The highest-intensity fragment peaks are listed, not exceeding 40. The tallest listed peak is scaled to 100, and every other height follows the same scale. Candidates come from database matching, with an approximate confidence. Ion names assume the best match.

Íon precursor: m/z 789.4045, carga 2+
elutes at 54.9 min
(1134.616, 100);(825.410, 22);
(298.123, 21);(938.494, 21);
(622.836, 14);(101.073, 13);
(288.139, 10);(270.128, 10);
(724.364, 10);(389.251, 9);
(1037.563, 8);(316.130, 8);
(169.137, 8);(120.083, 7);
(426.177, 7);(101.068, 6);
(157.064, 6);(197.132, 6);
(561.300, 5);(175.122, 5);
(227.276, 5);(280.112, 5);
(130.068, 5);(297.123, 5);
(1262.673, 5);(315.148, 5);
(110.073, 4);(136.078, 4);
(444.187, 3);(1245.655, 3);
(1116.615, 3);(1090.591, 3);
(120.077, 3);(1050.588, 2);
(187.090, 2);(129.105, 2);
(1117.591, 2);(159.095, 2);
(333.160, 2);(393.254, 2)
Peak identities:
- y3 +LTR, 389.25
- y5 +GD, 561.30
- y6 +Y, 724.36
- y7 +T, 825.41
- y8 +L, 938.49
- y9 +V, 1037.56
- y10 +P, 1134.62
- y11 +Q, 1262.67
- b2 +EW, 316.13
- b3 +Q, 444.19
- y10-H2O, 1116.62
- y10-NH3, 1117.59
- y11-NH3, 1245.66
- y11-H2O++, 622.84
- b3-H2O, 426.18
- int WQ, 315.15
- imm. Y, 136.08
Match: EWQPVLTYGDLTR
Probability: 99%
Modified residues: none
Molecular formula: C72H108N18O22
Theoretical neutral mass: 1576.7886 Da
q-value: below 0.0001
Neutral mass: 1576.794 Da
Residues the ladder does not order: E1-W2, G9-D10, L11-R13

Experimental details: Digestion of the proteins employed trypsin. Fragmentation technique: HCD.